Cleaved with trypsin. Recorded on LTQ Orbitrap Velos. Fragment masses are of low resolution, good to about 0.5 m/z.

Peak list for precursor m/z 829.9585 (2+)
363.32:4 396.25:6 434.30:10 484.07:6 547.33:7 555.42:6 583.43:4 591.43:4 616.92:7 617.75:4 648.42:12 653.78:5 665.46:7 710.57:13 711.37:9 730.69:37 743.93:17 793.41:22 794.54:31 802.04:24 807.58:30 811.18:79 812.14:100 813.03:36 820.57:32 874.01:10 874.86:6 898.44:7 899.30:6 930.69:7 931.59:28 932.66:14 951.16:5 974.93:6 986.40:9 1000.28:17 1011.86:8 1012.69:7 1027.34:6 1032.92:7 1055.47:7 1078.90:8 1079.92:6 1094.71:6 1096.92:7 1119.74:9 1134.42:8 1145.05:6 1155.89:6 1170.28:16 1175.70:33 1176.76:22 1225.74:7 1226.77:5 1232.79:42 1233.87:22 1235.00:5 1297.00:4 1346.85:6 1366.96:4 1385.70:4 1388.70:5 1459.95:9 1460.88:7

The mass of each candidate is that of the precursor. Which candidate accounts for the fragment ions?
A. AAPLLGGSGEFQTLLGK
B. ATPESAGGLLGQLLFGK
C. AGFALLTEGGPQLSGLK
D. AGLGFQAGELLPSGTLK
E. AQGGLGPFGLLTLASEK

Answer: E

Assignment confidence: very high
Fragment annotation: {"363.32": "y3", "434.30": "y4", "547.33": "y5", "616.92": "y12^2", "648.42": "y6", "710.57": "b8-H2O", "730.69": "y15^2", "794.54": "y16^2", "820.57": "parent-H2O^2", "898.44": "b10", "931.59": "y9", "932.66": "y9 isotope", "1094.71": "b12-H2O", "1175.70": "y11", "1176.76": "y11 isotope", "1225.74": "b13", "1226.77": "b13 isotope", "1232.79": "y12", "1233.87": "y12 isotope", "1459.95": "y15", "1460.88": "y15 isotope"}